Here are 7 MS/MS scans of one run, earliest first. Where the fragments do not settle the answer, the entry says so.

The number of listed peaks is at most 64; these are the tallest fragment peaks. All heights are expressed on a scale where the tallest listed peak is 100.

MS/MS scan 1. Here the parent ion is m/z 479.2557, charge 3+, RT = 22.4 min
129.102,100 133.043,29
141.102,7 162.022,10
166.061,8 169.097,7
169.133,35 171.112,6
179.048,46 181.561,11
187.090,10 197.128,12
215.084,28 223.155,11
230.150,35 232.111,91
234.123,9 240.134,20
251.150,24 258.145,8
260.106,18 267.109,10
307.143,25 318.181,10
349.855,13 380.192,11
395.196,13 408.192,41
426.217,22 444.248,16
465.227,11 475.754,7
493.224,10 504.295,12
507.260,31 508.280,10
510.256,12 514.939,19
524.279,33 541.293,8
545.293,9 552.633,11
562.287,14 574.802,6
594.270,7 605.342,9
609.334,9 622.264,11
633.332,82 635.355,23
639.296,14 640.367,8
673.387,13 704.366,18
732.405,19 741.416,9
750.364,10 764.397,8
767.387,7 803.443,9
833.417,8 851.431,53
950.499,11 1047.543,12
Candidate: RYLAEVAAGDDKK
Confidence: likely, 80%
Alternatives: none of these, unlikely, 20%
Fragment assignments:
129.102,100[y1-H2O] 133.043,29[?]
141.102,7[?] 162.022,10[?]
166.061,8[?] 169.097,7[?]
169.133,35[?] 171.112,6[?]
179.048,46[?] 181.561,11[?]
187.090,10[?] 197.128,12[?]
215.084,28[?] 223.155,11[?]
230.150,35[?] 232.111,91[?]
234.123,9[?] 240.134,20[?]
251.150,24[?] 258.145,8[?]
260.106,18[?] 267.109,10[?]
307.143,25[?] 318.181,10[?]
349.855,13[?] 380.192,11[?]
395.196,13[?] 408.192,41[?]
426.217,22[?] 444.248,16[?]
465.227,11[?] 475.754,7[?]
493.224,10[?] 504.295,12[b4]
507.260,31[?] 508.280,10[?]
510.256,12[?] 514.939,19[?]
524.279,33[?] 541.293,8[?]
545.293,9[?] 552.633,11[?]
562.287,14[y5] 574.802,6[?]
594.270,7[?] 605.342,9[a5]
609.334,9[?] 622.264,11[?]
633.332,82[b5] 635.355,23[?]
639.296,14[?] 640.367,8[?]
673.387,13[?] 704.366,18[y7]
732.405,19[b6] 741.416,9[?]
750.364,10[?] 764.397,8[?]
767.387,7[?] 803.443,9[b7]
833.417,8[?] 851.431,53[?]
950.499,11[?] 1047.543,12[?]

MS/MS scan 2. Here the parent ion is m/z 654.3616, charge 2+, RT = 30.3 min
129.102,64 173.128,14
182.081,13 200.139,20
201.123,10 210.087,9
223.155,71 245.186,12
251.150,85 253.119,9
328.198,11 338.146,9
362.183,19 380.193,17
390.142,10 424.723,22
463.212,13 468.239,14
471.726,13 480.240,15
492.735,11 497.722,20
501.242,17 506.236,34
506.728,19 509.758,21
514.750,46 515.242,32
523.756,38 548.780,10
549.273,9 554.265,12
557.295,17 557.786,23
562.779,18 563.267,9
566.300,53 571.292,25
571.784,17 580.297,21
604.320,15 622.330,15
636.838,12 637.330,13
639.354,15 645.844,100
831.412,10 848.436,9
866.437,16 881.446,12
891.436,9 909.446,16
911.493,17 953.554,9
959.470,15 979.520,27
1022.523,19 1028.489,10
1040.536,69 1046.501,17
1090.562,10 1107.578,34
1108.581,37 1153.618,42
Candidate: AKQIDRQLTAY picked at isotope +1
Confidence: probable, 90%
Alternatives: none
Fragment assignments:
129.102,64[?] 173.128,14[?]
182.081,13[y1] 200.139,20[b2]
201.123,10[?] 210.087,9[?]
223.155,71[?] 245.186,12[?]
251.150,85[?] 253.119,9[y2]
328.198,11[b3] 338.146,9[?]
362.183,19[?] 380.193,17[?]
390.142,10[?] 424.723,22[?]
463.212,13[?] 468.239,14[?]
471.726,13[?] 480.240,15[?]
492.735,11[?] 497.722,20[?]
501.242,17[?] 506.236,34[?]
506.728,19[?] 509.758,21[?]
514.750,46[?] 515.242,32[?]
523.756,38[?] 548.780,10[?]
549.273,9[?] 554.265,12[?]
557.295,17[?] 557.786,23[?]
562.779,18[?] 563.267,9[?]
566.300,53[?] 571.292,25[?]
571.784,17[?] 580.297,21[?]
604.320,15[?] 622.330,15[?]
636.838,12[?] 637.330,13[?]
639.354,15[?] 645.844,100[?]
831.412,10[?] 848.436,9[?]
866.437,16[y7] 881.446,12[?]
891.436,9[?] 909.446,16[?]
911.493,17[?] 953.554,9[b8]
959.470,15[?] 979.520,27[y8]
1022.523,19[?] 1028.489,10[?]
1040.536,69[?] 1046.501,17[?]
1090.562,10[y9-NH3] 1107.578,34[y9]
1108.581,37[y9 isotope] 1153.618,42[?]

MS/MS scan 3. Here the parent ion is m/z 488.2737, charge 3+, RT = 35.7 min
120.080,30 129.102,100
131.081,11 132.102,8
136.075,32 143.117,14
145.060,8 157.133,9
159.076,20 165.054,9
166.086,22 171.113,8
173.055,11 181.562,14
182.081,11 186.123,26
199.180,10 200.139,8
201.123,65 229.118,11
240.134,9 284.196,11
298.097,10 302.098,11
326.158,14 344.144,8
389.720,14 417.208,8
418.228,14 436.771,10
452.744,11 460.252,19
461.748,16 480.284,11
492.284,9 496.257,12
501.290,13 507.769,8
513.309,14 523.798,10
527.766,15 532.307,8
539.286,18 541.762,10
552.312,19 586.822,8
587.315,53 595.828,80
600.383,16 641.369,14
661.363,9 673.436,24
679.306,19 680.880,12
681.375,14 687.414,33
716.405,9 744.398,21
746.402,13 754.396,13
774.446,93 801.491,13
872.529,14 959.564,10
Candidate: TGISGSGKSSIAQRL picked at isotope +1
Confidence: confident, 99%
Alternatives: none
Fragment assignments:
120.080,30[?] 129.102,100[?]
131.081,11[a2] 132.102,8[y1]
136.075,32[?] 143.117,14[?]
145.060,8[?] 157.133,9[?]
159.076,20[b2] 165.054,9[?]
166.086,22[?] 171.113,8[?]
173.055,11[?] 181.562,14[?]
182.081,11[?] 186.123,26[?]
199.180,10[?] 200.139,8[?]
201.123,65[?] 229.118,11[?]
240.134,9[?] 284.196,11[?]
298.097,10[?] 302.098,11[?]
326.158,14[?] 344.144,8[?]
389.720,14[?] 417.208,8[?]
418.228,14[?] 436.771,10[?]
452.744,11[?] 460.252,19[?]
461.748,16[?] 480.284,11[y9^2]
492.284,9[?] 496.257,12[?]
501.290,13[?] 507.769,8[?]
513.309,14[?] 523.798,10[y10^2]
527.766,15[?] 532.307,8[?]
539.286,18[?] 541.762,10[?]
552.312,19[y11^2] 586.822,8[y12-H2O^2]
587.315,53[y12-NH3^2] 595.828,80[y12^2]
600.383,16[y5] 641.369,14[?]
661.363,9[?] 673.436,24[?]
679.306,19[?] 680.880,12[y14^2]
681.375,14[y14^2 isotope] 687.414,33[y6]
716.405,9[?] 744.398,21[?]
746.402,13[?] 754.396,13[?]
774.446,93[y7] 801.491,13[?]
872.529,14[?] 959.564,10[y9]

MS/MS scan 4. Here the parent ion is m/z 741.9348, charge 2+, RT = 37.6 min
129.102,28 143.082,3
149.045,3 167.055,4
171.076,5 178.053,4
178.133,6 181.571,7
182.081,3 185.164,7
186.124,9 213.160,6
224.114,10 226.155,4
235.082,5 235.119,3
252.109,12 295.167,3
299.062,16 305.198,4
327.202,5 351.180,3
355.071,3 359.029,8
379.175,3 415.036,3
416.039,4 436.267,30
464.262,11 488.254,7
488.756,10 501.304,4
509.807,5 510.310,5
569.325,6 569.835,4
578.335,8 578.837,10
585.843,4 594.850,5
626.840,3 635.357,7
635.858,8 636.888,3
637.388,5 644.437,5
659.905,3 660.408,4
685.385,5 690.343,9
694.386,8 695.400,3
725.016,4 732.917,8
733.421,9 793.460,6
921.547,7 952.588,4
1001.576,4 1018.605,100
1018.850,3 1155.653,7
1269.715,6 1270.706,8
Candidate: IVNHPKVGRVSIY picked at isotope +1
Confidence: confident, 99%
Alternatives: none
Fragment assignments:
129.102,28[?] 143.082,3[?]
149.045,3[?] 167.055,4[?]
171.076,5[?] 178.053,4[?]
178.133,6[?] 181.571,7[?]
182.081,3[y1] 185.164,7[a2]
186.124,9[?] 213.160,6[b2]
224.114,10[NH-CO internal] 226.155,4[PK internal]
235.082,5[?] 235.119,3[HP internal]
252.109,12[NH internal] 295.167,3[y2]
299.062,16[?] 305.198,4[?]
327.202,5[b3] 351.180,3[VNH internal]
355.071,3[?] 359.029,8[?]
379.175,3[?] 415.036,3[?]
416.039,4[?] 436.267,30[a4]
464.262,11[b4] 488.254,7[?]
488.756,10[?] 501.304,4[b9^2]
509.807,5[y9^2] 510.310,5[y9^2 isotope]
569.325,6[y10-H2O^2] 569.835,4[?]
578.335,8[y10^2] 578.837,10[y10^2 isotope]
585.843,4[b11-NH3^2] 594.850,5[?]
626.840,3[y11-NH3^2] 635.357,7[y11^2]
635.858,8[y11^2 isotope] 636.888,3[?]
637.388,5[?] 644.437,5[?]
659.905,3[?] 660.408,4[?]
685.385,5[?] 690.343,9[?]
694.386,8[y6] 695.400,3[?]
725.016,4[?] 732.917,8[p-NH3^2]
733.421,9[p-NH3^2 isotope] 793.460,6[y7]
921.547,7[y8] 952.588,4[?]
1001.576,4[y9-NH3] 1018.605,100[y9]
1018.850,3[?] 1155.653,7[y10]
1269.715,6[y11] 1270.706,8[?]

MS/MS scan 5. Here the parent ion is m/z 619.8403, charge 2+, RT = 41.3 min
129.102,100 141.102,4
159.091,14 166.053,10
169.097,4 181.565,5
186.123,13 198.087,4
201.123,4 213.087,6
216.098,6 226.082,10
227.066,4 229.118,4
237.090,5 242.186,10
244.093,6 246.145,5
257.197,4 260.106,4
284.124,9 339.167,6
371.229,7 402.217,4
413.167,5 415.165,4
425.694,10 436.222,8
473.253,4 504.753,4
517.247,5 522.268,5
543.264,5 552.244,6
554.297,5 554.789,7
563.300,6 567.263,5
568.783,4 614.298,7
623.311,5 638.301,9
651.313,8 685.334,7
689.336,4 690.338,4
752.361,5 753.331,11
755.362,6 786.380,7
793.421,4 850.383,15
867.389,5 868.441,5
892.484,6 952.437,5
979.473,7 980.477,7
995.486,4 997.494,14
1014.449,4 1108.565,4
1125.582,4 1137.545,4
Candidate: IKELGDHVTNL
Confidence: confident, 99%
Alternatives: none
Fragment assignments:
129.102,100[?] 141.102,4[?]
159.091,14[?] 166.053,10[?]
169.097,4[?] 181.565,5[?]
186.123,13[?] 198.087,4[?]
201.123,4[?] 213.087,6[?]
216.098,6[?] 226.082,10[?]
227.066,4[?] 229.118,4[y2-NH3]
237.090,5[?] 242.186,10[b2]
244.093,6[?] 246.145,5[y2]
257.197,4[?] 260.106,4[?]
284.124,9[?] 339.167,6[?]
371.229,7[b3] 402.217,4[?]
413.167,5[?] 415.165,4[?]
425.694,10[?] 436.222,8[?]
473.253,4[?] 504.753,4[?]
517.247,5[?] 522.268,5[?]
543.264,5[?] 552.244,6[?]
554.297,5[b10^2] 554.789,7[y10-NH3^2]
563.300,6[y10^2] 567.263,5[?]
568.783,4[?] 614.298,7[?]
623.311,5[?] 638.301,9[?]
651.313,8[?] 685.334,7[?]
689.336,4[?] 690.338,4[?]
752.361,5[?] 753.331,11[?]
755.362,6[y7] 786.380,7[?]
793.421,4[b7] 850.383,15[?]
867.389,5[?] 868.441,5[y8]
892.484,6[b8] 952.437,5[?]
979.473,7[y9-H2O] 980.477,7[y9-NH3]
995.486,4[?] 997.494,14[y9]
1014.449,4[?] 1108.565,4[y10-NH3]
1125.582,4[y10] 1137.545,4[?]

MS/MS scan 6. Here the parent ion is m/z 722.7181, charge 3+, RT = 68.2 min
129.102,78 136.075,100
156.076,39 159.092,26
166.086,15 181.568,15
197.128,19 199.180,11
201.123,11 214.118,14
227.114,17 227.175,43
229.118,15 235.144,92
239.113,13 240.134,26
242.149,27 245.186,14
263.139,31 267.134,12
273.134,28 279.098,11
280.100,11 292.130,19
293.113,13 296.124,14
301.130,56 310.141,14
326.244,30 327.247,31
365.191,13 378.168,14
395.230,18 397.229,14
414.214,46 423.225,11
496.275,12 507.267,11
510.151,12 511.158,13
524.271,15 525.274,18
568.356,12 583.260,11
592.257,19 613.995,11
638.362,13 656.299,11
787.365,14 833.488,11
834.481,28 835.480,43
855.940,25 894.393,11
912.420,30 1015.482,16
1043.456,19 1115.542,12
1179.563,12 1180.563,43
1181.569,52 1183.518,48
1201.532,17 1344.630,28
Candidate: IDVKGTSQENIEKEVVGIAH
Confidence: possible, 60%
Alternatives: none of these, possible, 40%
Fragment assignments:
129.102,78[?] 136.075,100[?]
156.076,39[y1] 159.092,26[?]
166.086,15[?] 181.568,15[?]
197.128,19[?] 199.180,11[?]
201.123,11[a2] 214.118,14[?]
227.114,17[y2] 227.175,43[?]
229.118,15[b2] 235.144,92[?]
239.113,13[?] 240.134,26[?]
242.149,27[?] 245.186,14[?]
263.139,31[?] 267.134,12[?]
273.134,28[?] 279.098,11[?]
280.100,11[?] 292.130,19[?]
293.113,13[?] 296.124,14[?]
301.130,56[?] 310.141,14[?]
326.244,30[?] 327.247,31[?]
365.191,13[?] 378.168,14[?]
395.230,18[?] 397.229,14[?]
414.214,46[?] 423.225,11[?]
496.275,12[b5-NH3] 507.267,11[?]
510.151,12[?] 511.158,13[?]
524.271,15[?] 525.274,18[?]
568.356,12[?] 583.260,11[?]
592.257,19[?] 613.995,11[?]
638.362,13[?] 656.299,11[?]
787.365,14[?] 833.488,11[?]
834.481,28[y8-H2O] 835.480,43[y8-NH3]
855.940,25[y16^2] 894.393,11[?]
912.420,30[?] 1015.482,16[?]
1043.456,19[?] 1115.542,12[?]
1179.563,12[?] 1180.563,43[?]
1181.569,52[?] 1183.518,48[?]
1201.532,17[?] 1344.630,28[?]

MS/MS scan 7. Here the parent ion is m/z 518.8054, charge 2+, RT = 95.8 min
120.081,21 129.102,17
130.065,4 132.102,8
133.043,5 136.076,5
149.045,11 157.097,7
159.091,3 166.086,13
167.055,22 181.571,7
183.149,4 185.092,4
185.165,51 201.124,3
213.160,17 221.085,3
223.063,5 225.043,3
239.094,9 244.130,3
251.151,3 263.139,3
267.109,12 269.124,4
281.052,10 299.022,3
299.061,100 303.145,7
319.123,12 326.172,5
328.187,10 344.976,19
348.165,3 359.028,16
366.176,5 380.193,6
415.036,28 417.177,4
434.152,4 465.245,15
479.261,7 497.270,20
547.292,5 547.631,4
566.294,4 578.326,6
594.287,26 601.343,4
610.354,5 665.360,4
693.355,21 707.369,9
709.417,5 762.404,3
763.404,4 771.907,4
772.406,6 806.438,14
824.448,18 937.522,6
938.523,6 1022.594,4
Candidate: VLDVIHEVL
Confidence: confident, 99%
Alternatives: none
Fragment assignments:
120.081,21[?] 129.102,17[?]
130.065,4[?] 132.102,8[y1]
133.043,5[?] 136.076,5[?]
149.045,11[?] 157.097,7[?]
159.091,3[?] 166.086,13[?]
167.055,22[?] 181.571,7[?]
183.149,4[?] 185.092,4[?]
185.165,51[a2] 201.124,3[?]
213.160,17[b2] 221.085,3[?]
223.063,5[?] 225.043,3[?]
239.094,9[?] 244.130,3[?]
251.151,3[?] 263.139,3[?]
267.109,12[?] 269.124,4[?]
281.052,10[?] 299.022,3[?]
299.061,100[?] 303.145,7[?]
319.123,12[?] 326.172,5[?]
328.187,10[b3] 344.976,19[?]
348.165,3[HEV-H2O internal] 359.028,16[?]
366.176,5[HEV internal] 380.193,6[IHE internal]
415.036,28[?] 417.177,4[?]
434.152,4[?] 465.245,15[DVIH internal]
479.261,7[y4-H2O] 497.270,20[y4]
547.292,5[?] 547.631,4[?]
566.294,4[?] 578.326,6[?]
594.287,26[?] 601.343,4[?]
610.354,5[y5] 665.360,4[?]
693.355,21[?] 707.369,9[?]
709.417,5[y6] 762.404,3[?]
763.404,4[?] 771.907,4[?]
772.406,6[?] 806.438,14[b7]
824.448,18[y7] 937.522,6[?]
938.523,6[?] 1022.594,4[?]

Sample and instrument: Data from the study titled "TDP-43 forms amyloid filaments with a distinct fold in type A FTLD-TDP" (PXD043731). The sample was obtained from Homo sapiens. The proteins were cleaved with chymotrypsin. The spectra come from Orbitrap Eclipse, and fragmentation was by HCD.